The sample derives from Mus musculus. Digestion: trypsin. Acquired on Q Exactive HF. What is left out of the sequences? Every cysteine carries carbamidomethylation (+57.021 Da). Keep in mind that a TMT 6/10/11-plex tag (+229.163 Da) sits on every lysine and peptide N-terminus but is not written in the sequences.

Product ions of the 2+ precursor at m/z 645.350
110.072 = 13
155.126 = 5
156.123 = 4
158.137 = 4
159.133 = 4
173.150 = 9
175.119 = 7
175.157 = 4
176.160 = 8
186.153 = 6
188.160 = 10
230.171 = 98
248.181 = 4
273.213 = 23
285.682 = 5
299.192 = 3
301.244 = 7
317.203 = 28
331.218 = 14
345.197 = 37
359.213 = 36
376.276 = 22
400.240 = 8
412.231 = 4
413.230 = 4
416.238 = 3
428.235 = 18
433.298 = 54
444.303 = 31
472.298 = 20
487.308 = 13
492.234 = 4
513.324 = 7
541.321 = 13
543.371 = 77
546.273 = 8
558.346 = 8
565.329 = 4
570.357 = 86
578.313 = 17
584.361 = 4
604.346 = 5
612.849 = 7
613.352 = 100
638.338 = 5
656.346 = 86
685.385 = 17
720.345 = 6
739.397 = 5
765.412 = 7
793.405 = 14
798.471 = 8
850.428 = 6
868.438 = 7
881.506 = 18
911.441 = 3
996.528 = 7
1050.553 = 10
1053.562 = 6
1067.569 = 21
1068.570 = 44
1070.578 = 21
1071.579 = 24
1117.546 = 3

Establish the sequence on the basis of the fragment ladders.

Precursor m/z 645.350 at 2+ works out to 1288.685 Da neutral mass.

y series, read from the C-terminus, beginning at water plus a proton (19.018):
y1 376.276: +357.258 = K(+229.16)
y2 433.298: +57.022 = G
y3 570.357: +137.059 = H
y4 685.385: +115.028 = D
y5 798.471: +113.086 = L/I
From: last y ion; to: whole peptide (MH+); difference: 491.22 = maybe D + M(+15.99), after taking off the terminal +229.16; order not shown

b ions read from the N-terminal end; the starting point is a proton (1.007):
b1 345.197: +344.190 = D with the terminal +229.16
b2 492.234: +147.037 = M(+15.99)
b4 720.345: +228.111 = maybe D + L/I, or E + V, or M + P; order not shown
From the last b ion to the whole peptide (MH+ - H2O): 551.34 = an unassigned stretch

Spectrum assigned to DM[Oxidation]LDHGK (calc. 1288.685 Da). Note that the steps do not separate L from I.

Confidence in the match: 0.99
Annotation:
H immonium	110.072
cleaved tag	230.171
a1	317.203
b1	345.197
y1	376.276
b2-CH4SO	428.235
y2	433.298
b2	492.234
b3-CH4SO	541.321
y3	570.357
parent-CH4SO^2	613.352
b4-CH4SO	656.346
y4	685.385
b4	720.345
b5-CH4SO	793.405
y5	798.471
b6-CH4SO	850.428
y6-CH4SO	881.506